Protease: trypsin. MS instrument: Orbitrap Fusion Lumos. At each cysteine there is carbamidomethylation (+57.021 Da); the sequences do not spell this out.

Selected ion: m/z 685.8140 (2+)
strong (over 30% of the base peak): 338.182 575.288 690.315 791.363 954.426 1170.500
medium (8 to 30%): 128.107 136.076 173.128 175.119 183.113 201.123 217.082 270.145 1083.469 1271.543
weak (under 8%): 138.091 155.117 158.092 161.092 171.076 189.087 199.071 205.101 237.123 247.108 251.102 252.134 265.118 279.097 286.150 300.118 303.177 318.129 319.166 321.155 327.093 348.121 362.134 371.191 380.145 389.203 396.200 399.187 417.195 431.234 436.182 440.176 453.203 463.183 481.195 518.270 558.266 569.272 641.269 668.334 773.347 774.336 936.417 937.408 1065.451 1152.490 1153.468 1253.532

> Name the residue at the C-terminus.
That is arginine (R).

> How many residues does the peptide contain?
It has 12 residues.

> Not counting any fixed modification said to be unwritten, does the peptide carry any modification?
No modification to report.

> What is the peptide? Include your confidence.
VTSEYTDGSQQR
Certainty: 99%

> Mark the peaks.
136.076: Imm-Y
158.092: y(1)-NH3
161.092: internal TS-CO
171.076: internal TS-H2O
173.128: a(2)
175.119: y(1)
183.113: b(2)-H2O
189.087: internal TS
199.071: internal SE-H2O
201.123: b(2)
217.082: internal SE
237.123: internal YT-CO
247.108: internal YT-H2O
265.118: internal YT
270.145: b(3)-H2O
286.150: y(2)-NH3
300.118: internal TSE-H2O
303.177: y(2)
318.129: internal TSE
362.134: internal SEY-H2O
380.145: internal SEY
389.203: a(4)
399.187: b(4)-H2O
417.195: b(4)
431.234: y(3)
481.195: internal TSEY
518.270: y(4)
558.266: y(5)-NH3
575.288: y(5)
690.315: y(6)
773.347: y(7)-H2O
774.336: y(7)-NH3
791.363: y(7)
936.417: y(8)-H2O
937.408: y(8)-NH3
954.426: y(8)
1065.451: y(9)-H2O
1083.469: y(9)
1152.490: y(10)-H2O
1153.468: y(10)-NH3
1170.500: y(10)
1253.532: y(11)-H2O
1271.543: y(11)